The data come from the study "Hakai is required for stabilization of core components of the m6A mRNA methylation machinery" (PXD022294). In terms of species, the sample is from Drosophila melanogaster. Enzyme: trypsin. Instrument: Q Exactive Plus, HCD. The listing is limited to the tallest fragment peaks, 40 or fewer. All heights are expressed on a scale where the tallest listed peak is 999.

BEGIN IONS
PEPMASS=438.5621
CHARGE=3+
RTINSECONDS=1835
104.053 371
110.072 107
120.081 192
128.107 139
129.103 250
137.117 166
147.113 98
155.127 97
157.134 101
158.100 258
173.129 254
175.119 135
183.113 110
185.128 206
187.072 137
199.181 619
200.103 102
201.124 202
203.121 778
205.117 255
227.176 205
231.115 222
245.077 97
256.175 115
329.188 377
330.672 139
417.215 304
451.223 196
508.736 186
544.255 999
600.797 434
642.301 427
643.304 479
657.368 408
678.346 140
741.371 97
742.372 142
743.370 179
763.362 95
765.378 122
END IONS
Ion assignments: y1+ +R = 175.119, y5+ = 657.368, y5++ = 329.188, y7++ +ED = 451.223, y8++ +D = 508.736, y9++ +A = 544.255, y10++ +L = 600.797, b2+ +IL = 227.176, a2+ = 199.181
Best hit: ILADEDPEKQR (0.99)
Calculated monoisotopic mass: 1312.6623 Da
Share of listed intensity explained: 36%
Precursor neutral mass: 1312.664 Da